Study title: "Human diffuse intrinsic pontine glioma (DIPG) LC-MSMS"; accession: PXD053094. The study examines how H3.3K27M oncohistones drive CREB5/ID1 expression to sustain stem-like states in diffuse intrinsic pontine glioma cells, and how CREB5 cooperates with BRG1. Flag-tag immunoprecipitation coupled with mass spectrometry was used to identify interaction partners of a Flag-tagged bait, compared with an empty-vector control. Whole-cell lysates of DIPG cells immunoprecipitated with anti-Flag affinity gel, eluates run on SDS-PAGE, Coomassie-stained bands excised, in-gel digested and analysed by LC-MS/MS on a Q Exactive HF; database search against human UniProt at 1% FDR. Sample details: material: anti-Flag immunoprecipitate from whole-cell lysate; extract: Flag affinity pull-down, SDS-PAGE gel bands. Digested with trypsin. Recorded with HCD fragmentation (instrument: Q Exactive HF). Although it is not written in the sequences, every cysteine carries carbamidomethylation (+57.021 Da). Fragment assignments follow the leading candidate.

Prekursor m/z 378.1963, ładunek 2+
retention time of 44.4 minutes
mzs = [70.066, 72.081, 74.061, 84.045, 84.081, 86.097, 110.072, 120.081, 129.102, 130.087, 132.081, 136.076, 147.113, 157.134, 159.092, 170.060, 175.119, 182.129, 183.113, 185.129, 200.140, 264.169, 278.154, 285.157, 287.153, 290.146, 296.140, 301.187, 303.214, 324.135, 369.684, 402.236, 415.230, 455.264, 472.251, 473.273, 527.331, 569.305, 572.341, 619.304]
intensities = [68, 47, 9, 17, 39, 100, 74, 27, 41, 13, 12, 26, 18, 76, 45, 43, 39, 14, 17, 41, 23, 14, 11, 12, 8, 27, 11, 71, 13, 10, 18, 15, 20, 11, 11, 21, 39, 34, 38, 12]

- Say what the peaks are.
    70.07 imm(P)
  84.08 imm(K-NH3)
  129.10 y1-H2O
  130.09 y1-NH3
  147.11 y1
  159.09 imm(W)
  285.16 y6 2+
  369.68 p-NH3 2+
  415.23 y4
  472.25 y5
  569.31 y6

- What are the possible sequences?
  WPGPGNK (98%)

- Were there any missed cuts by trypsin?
  No.

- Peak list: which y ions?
  y1, y4, y5 and y6.